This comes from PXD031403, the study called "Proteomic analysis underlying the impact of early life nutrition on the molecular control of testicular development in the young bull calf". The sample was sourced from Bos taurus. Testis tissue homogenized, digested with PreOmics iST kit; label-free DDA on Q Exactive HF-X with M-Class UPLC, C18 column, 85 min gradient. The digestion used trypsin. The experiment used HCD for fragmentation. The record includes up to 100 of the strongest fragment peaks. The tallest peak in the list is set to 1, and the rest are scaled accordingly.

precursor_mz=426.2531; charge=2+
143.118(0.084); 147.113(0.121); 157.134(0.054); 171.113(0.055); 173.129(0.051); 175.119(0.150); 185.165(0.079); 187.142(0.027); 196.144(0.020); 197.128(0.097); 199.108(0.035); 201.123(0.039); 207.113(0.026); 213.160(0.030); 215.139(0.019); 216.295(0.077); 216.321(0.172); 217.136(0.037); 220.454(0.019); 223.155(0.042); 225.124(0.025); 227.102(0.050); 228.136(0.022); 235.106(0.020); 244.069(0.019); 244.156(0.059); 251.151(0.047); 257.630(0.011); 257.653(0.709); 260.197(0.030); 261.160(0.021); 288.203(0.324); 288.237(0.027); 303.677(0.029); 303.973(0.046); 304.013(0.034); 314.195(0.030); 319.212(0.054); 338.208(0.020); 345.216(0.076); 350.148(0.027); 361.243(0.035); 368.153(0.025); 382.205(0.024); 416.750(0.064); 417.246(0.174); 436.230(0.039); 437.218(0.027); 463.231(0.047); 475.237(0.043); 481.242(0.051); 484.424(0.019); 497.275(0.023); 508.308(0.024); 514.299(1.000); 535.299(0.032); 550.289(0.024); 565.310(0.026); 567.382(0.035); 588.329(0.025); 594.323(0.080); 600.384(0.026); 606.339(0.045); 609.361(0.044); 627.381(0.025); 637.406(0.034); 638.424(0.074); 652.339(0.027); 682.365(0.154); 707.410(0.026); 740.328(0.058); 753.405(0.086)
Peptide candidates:
* [Gln->pyro-Glu]-QLLPLER [fairly confident, 85%]
Mods: cyclisation to pyroglutamate on the N-terminus
Chemical formula: C39H66N10O11
Calculated monoisotopic mass: 850.4913 Da
Share of listed intensity explained: 43%
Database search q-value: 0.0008
Residues the ladder does not order: Q1-L2, L5-E6
Peak labels: y4 = 514.299, y4++ = 257.653, y3 = 417.246, y1 = 175.119, a2 = 197.128, y5++ = 314.195, b2-H2O = 207.113, b2 = 225.124, y5 = 627.381, y4-NH3 = 497.275, b3 = 338.208